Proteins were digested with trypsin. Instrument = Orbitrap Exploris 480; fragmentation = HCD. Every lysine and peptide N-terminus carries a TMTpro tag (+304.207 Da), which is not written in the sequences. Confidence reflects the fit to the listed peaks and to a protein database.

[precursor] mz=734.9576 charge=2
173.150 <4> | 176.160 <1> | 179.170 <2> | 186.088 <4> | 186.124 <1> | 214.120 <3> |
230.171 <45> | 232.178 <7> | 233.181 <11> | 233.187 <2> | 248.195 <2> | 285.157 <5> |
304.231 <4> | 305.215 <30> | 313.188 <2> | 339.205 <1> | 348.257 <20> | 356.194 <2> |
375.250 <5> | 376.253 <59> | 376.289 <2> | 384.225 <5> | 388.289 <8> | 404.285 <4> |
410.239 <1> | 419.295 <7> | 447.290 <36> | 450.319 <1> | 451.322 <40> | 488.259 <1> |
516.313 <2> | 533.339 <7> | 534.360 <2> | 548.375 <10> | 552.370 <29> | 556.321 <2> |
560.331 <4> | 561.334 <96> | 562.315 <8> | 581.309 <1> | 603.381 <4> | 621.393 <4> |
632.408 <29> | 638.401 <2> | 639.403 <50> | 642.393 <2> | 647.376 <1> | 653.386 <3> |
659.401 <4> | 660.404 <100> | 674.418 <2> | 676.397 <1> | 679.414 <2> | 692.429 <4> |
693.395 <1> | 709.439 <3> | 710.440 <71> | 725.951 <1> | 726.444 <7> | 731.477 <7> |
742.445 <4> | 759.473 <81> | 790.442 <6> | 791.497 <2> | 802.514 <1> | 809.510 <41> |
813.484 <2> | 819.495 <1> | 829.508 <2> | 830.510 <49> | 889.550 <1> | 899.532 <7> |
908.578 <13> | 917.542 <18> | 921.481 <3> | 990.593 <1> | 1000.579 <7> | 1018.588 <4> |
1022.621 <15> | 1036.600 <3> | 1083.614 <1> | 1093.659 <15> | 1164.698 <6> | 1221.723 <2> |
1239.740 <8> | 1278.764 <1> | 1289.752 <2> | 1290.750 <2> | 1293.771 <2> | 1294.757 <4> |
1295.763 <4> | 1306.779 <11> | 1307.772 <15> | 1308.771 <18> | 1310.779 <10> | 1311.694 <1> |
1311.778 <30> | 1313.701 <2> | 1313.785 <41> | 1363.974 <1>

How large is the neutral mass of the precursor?
Take the m/z, subtract 1.00728, multiply what remains by 2, and you get 1467.901 Da.

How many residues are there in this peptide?
A total of 9 residues.

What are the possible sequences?
AANVVASTK
Reliability: 99%

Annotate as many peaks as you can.
451.322 -> y1+ +K, 552.370 -> y2+ +T, 639.403 -> y3+ +S, 710.440 -> y4+ +A, 809.510 -> y5+ +V, 908.578 -> y6+ +V, 1022.621 -> y7+ +N, 1093.659 -> y8+ +A, 376.253 -> b1+ +A, 447.290 -> b2+ +A, 561.334 -> b3+ +N, 660.404 -> b4+ +V, 759.473 -> b5+ +V, 830.510 -> b6+ +A, 917.542 -> b7+ +S, 1018.588 -> b8+ +T, 534.360 -> y2-H2O+, 621.393 -> y3-H2O+, 692.429 -> y4-H2O+, 791.497 -> y5-H2O+, 642.393 -> b4-H2O+, 742.445 -> b5-NH3+, 813.484 -> b6-NH3+, 899.532 -> b7-H2O+, 1000.579 -> b8-H2O+, 348.257 -> a1+, 419.295 -> a2+, 533.339 -> a3+, 632.408 -> a4+, 731.477 -> a5+, 802.514 -> a6+, 889.550 -> a7+, 990.593 -> a8+, 725.951 -> precursor-H2O++, 726.444 -> precursor-NH3++, 186.088 -> int(AN), 186.124 -> int(NV-CO), 214.120 -> int(NV), 285.157 -> int(ANV), 313.188 -> int(NVV), 384.225 -> int(ANVV), 305.215 -> tag ion
Probably co-isolated: VSANNMPK, 2+, precursor 734.93. Ions: 548.375 -> y2+, 676.397 -> b4+, 679.414 -> y3+, 790.442 -> b5+, 921.481 -> b6+